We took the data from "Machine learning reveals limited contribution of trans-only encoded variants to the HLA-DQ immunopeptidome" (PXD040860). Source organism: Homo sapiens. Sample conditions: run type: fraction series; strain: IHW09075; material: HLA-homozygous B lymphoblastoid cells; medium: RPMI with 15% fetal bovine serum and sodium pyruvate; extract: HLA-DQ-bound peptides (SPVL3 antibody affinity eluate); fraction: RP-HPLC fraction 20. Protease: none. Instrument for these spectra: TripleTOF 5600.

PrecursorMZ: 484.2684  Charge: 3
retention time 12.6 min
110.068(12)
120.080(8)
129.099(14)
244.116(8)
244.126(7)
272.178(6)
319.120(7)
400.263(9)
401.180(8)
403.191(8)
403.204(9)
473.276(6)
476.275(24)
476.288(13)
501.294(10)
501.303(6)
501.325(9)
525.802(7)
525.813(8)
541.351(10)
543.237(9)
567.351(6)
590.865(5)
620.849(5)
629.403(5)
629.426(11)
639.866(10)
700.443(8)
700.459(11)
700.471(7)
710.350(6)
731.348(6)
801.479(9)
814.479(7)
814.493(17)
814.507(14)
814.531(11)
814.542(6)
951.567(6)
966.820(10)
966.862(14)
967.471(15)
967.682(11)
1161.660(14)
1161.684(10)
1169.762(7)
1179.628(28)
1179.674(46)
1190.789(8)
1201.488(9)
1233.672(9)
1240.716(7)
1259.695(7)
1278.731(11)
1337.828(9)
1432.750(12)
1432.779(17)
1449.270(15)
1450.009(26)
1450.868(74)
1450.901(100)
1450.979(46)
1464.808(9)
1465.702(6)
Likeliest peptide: DGVEVHNAKTKPR, probability 99%
Elemental formula: C61H103N21O20
Monoisotopic mass: 1449.7688 Da
Mass error: +10.0 ppm
Explained intensity: 26%
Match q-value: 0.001
Order not shown by the fragments: D1-G2, P12-R13
What each peak is: 272.178: y2; 400.263: y3; 501.325: y4; 629.403: y5; 700.443: y6; 814.493: y7; 951.567: y8; 476.275: y8²⁺; 525.813: y9²⁺; 1179.674: y10; 1278.731: y11; 639.866: y11²⁺; 401.180: b4; 1179.628: b11; 1161.660: y10-H2O; 403.191: b8-NH3²⁺; 244.126: a3